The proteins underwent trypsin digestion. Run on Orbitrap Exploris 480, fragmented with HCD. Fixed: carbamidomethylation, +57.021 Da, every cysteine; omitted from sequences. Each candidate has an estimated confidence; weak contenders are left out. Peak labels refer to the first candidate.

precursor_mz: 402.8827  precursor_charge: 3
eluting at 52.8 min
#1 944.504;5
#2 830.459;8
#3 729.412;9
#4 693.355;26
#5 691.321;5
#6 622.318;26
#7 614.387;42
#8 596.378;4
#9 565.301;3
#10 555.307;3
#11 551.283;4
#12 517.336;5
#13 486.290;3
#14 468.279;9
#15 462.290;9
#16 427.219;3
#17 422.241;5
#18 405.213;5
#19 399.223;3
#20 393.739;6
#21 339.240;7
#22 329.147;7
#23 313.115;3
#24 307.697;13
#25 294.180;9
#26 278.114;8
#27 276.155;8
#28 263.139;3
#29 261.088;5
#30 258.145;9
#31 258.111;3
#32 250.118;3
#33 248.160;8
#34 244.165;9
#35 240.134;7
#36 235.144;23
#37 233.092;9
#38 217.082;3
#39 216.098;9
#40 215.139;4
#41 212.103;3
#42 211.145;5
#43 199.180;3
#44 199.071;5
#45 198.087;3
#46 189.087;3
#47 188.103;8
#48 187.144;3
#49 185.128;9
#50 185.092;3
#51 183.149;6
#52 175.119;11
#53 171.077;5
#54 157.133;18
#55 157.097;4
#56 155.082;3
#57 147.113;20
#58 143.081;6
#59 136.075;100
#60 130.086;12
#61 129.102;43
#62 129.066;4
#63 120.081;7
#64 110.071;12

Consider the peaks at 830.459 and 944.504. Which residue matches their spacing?
Gap: 114.045 | Match: asparagine (N) | Residue mass: 114.043

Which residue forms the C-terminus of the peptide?
That is lysine (K).

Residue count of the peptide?
It has 10 residues.

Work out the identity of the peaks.
y1 +K 147.113
y2 +E 276.155
y4 +LK 517.336
y5 +P 614.387
y5 2+ 307.697
y6 +D 729.412
y7 +T 830.459
y8 +N 944.504
b2 +VY 263.139
y1-H2O 129.102
y1-NH3 130.086
y2-H2O 258.145
y5-H2O 596.378
a2 235.144
int PL-CO 183.149
int NT-CO 188.103
int TD-CO 189.087
int NT-H2O 198.087
int TD-H2O 199.071
int PL 211.145
int NT 216.098
int TD 217.082
int YN-CO 250.118
int YN 278.114
int PLK 339.240
int TDPL 427.219
int PLKE 468.279
immonium Y 136.075

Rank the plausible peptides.
VYNTDPLKEK
Confidence: very high, 99%

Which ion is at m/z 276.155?
What appears at m/z 276.155 is y2, namely the last 2 residues (EK), charge 1+.